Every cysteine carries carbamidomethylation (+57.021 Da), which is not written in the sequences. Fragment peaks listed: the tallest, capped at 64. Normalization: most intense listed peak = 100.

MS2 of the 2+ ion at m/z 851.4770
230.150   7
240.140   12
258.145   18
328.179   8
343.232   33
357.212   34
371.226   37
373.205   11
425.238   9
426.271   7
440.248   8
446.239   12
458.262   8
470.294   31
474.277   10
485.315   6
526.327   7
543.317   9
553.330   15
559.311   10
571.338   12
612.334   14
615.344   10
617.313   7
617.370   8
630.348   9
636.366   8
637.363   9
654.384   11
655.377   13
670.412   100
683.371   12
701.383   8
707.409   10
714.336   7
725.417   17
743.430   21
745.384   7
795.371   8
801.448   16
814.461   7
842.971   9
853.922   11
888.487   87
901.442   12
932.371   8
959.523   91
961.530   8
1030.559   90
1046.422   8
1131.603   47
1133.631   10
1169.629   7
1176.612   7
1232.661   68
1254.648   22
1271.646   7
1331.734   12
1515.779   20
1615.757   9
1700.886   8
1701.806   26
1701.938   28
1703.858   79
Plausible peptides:
  ISGLVTTAASMPVDIVK [99%]
Precursor error: +0.7 ppm; Intensity explained: 63%; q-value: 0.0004; Source protein: Mitochondrial 2-oxoglutarate/malate carrier protein (Slc25a11, Q9CR62); Measured neutral mass: 1700.939 Da; Specificity: one end was not made by the enzyme
Labelled peaks:
mz,ion
230.150,a3
258.145,b3
343.232,a4
357.212,int SGLV
371.226,b4
373.205,int VTTA
425.238,int PVDI
470.294,b5
553.330,b6-18
571.338,b6
654.384,b7-18
670.412,y6
725.417,b8-18
743.430,b8
801.448,y7
814.461,b9
842.971,p-17^2
888.487,y8
959.523,y9
1030.559,y10
1131.603,y11
1232.661,y12
1331.734,y13
1701.938,p

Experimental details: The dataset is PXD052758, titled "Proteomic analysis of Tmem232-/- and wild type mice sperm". Origin (species): Mus musculus. Experimental condition: material: sperm from caudal epididymis; time: 8 weeks old; multiplexed genotypes: Tmem232 knockout and wild type. The digest was prepared with trypsin. Mass spectrometer used: timsTOF Pro. Peaks come from MaxQuant's processed lists, in which most multiply charged fragments are given as 1+.